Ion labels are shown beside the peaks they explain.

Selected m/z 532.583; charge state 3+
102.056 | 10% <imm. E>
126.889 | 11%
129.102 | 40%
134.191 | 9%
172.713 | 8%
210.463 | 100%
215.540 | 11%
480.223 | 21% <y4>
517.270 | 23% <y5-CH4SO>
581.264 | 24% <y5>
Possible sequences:
#1 GKKDEADEAATSAM[+15.9949]R, probability 60%

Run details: Organism of origin: Bacillus subtilis subsp. subtilis str. 168. Conditions of this sample: strain: 168. Digest: trypsin. Instrument: Q Exactive.